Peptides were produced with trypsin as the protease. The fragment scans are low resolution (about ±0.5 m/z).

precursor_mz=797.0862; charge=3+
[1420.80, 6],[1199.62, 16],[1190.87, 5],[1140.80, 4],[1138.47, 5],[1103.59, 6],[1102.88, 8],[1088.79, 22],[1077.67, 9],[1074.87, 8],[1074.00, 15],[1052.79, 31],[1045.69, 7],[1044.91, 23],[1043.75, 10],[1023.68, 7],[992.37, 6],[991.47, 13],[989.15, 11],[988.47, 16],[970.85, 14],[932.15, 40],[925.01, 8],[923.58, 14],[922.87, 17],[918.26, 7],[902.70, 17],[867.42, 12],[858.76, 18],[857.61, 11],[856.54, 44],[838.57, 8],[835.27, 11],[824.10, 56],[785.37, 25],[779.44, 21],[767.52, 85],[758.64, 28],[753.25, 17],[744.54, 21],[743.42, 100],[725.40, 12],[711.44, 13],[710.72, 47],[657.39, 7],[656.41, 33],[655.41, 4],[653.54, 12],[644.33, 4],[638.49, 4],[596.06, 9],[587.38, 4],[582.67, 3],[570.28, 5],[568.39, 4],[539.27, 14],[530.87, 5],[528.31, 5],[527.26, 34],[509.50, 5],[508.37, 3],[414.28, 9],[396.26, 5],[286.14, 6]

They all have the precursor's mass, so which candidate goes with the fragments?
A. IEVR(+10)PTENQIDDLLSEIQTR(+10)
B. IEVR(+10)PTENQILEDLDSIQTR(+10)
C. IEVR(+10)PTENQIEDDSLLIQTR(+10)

The answer is IEVR(+10)PTENQIDDLLSEIQTR(+10), option A. Matches among the b and y ions: 25 for A, 17 for B and 18 for C.

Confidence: near certain, 99%
Peak assignments: y2 = 286.14 | y3 = 414.28 | y4 = 527.26 | y5 = 656.41 | y6 = 743.42 | y7 = 856.54 | y10 = 1199.62 | y18^2 = 1074.00 | y19^2 = 1138.47 | b4 = 508.37 | b9 = 1077.67 | b9^2 = 539.27 | b10^2 = 596.06 | b11^2 = 653.54 | b12 = 1420.80 | b12^2 = 710.72 | b13^2 = 767.52 | b14^2 = 824.10 | b15^2 = 867.42 | b16^2 = 932.15 | b17^2 = 988.47 | b18^2 = 1052.79 | y3-H2O = 396.26 | y5-H2O = 638.49 | y6-H2O = 725.40 | y7-H2O = 838.57 | b11-H2O^2 = 644.33 | b13-H2O^2 = 758.64 | b18-H2O^2 = 1043.75 | y4+i = 528.31 | y5+i = 657.39 | y6+i = 744.54 | y7+i = 857.61